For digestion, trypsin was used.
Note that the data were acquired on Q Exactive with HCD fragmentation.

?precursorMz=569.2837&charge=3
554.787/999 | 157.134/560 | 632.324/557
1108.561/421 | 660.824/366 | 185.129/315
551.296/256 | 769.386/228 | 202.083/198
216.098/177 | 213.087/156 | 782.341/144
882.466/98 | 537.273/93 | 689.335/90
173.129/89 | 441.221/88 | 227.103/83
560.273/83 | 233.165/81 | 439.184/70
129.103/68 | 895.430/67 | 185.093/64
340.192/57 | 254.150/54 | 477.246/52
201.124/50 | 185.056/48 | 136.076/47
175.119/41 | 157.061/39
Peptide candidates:
- ALSNPDPEIHPETASK - probable
Calculated monoisotopic mass: 1704.8319 Da
Matched intensity: 77%
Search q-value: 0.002
Specificity: one end was not made by the enzyme
Order taken from the database: A1-L2, S3-N4, P5-D6, P7-E8, P11-K16
Explained peaks:
y1-H2O+: 129.103
a2+: 157.134
internal LS-CO: 173.129
internal PD-CO: 185.093
b2+: 185.129
internal LS: 201.124
internal SN: 202.083
internal PD: 213.087
internal PE: 227.103
b3-H2O+: 254.150
internal PDPE: 439.184
internal PEIH: 477.246
y10++: 554.787
y6+: 632.324
y12++: 660.824
y7+: 769.386
y8+: 882.466
y10+: 1108.561